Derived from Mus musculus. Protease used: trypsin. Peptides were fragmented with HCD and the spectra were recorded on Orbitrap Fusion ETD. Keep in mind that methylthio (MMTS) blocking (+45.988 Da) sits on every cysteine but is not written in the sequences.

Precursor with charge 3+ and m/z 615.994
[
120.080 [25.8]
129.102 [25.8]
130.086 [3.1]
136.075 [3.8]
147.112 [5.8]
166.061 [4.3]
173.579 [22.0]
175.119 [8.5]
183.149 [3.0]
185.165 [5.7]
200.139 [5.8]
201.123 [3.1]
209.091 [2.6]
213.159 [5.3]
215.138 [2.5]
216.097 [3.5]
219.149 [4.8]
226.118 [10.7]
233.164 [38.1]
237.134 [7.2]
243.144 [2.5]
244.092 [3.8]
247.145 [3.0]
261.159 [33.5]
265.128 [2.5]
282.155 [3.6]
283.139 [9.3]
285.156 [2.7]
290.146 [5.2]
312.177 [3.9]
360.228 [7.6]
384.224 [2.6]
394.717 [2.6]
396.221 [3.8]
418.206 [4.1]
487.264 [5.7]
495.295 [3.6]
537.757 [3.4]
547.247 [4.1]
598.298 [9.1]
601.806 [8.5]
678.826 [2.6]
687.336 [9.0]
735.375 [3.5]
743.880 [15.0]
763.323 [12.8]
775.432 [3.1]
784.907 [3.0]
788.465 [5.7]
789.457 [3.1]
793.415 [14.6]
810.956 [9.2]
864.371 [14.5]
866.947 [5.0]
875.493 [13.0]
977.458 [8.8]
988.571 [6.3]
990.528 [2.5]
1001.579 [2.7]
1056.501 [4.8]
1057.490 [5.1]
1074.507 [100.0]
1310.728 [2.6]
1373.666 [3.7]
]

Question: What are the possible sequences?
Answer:
* IFVLGNKPLTSEENER, 0.99

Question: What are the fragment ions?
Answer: 120.080 [Imm-F]; 175.119 [y1]; 185.165 [int. VL-CO]; 213.159 [int. VL]; 215.138 [int. LT]; 216.097 [int. EN-CO]; 219.149 [int. FV-CO]; 233.164 [a2]; 243.144 [int. NK]; 244.092 [int. EN]; 247.145 [int. FV]; 261.159 [b2]; 285.156 [int. LGN]; 360.228 [b3]; 384.224 [int. VLGN]; 418.206 [y3]; 537.757 [y9++]; 547.247 [y4]; 601.806 [y10++]; 678.826 [y12-NH3++]; 687.336 [y12++]; 743.880 [y13++]; 763.323 [y6]; 784.907 [y14-NH3++]; 793.415 [y14++]; 864.371 [y7]; 866.947 [y15++]; 977.458 [y8]; 1056.501 [y9-H2O]; 1057.490 [y9-NH3]; 1074.507 [y9]; 1373.666 [y12]